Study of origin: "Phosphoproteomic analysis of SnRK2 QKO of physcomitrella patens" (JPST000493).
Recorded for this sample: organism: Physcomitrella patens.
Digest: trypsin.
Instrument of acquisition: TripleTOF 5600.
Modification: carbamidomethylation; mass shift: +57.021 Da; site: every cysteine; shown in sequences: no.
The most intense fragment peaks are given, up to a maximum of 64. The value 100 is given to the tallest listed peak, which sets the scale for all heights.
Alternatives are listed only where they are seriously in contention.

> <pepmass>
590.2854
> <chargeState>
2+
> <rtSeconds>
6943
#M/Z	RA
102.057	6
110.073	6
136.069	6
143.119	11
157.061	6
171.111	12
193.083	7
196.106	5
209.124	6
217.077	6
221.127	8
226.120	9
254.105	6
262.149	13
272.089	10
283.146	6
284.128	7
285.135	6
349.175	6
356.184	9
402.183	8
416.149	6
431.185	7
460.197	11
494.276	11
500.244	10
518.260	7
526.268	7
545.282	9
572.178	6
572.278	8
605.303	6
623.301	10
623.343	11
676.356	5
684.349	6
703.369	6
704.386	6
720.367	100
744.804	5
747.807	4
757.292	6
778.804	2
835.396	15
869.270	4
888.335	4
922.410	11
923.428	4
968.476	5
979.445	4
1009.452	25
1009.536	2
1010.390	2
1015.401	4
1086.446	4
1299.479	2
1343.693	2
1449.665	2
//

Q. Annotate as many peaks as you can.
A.
ion	m/z
y4	494.276
y5 +E	623.301
y6 +P	720.367
y7 +D	835.396
y8 +S	922.410
y9 +S	1009.452
b2 +GL	171.111
b5 +SSD	460.197
y5-H2O	605.303
a2	143.119

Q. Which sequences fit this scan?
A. GLSSDPETFAR
Probability correct: 99%
Alternative assignments: none close

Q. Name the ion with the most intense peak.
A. m/z 720.367 = y6; the last 6 residues (PETFAR), charge 1+.